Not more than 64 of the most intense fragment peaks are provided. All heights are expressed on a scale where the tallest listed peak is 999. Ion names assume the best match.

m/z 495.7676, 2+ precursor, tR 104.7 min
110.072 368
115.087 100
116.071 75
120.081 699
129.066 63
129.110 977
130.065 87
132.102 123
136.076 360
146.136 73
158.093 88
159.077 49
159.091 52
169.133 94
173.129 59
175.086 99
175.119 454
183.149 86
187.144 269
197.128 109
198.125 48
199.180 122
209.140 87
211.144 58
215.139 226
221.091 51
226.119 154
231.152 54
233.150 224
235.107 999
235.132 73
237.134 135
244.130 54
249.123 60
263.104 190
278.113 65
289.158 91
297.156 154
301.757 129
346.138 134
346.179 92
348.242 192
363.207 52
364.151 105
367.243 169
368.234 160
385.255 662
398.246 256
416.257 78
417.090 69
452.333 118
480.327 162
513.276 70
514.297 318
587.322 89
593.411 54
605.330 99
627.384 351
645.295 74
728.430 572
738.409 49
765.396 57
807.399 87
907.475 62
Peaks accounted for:
- 235.107: a(2)
- 120.081: immonium F
- 385.255: y(3)
- 728.430: y(6)
- 175.119: y(1)
- 627.384: y(5)
- 514.297: y(4)
- 187.144: int. TL-28
- 215.139: int. TL
- 263.104: b(2)
- 367.243: y(3)-18
- 346.138: b(3)-18
- 197.128: int. TL-18
- 364.151: b(3)
- 158.093: y(1)-17
- 183.149: int. PL-28
- 249.123: int. FT
- 211.144: int. PL
Assignment: DFTLEPLR
Confidence: secure
Mods: none | Formula: C45H71N11O14 | Precursor error: +2.5 ppm | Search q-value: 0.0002 | Organism: Homo sapiens | Neutral mass: 989.521 Da | Stretches of unproven order: D1-F2, P6-L7

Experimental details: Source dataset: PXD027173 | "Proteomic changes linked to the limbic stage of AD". Sample: Homo sapiens. Proteolysis: trypsin. Instrument: Q Exactive HF; fragmentation: HCD.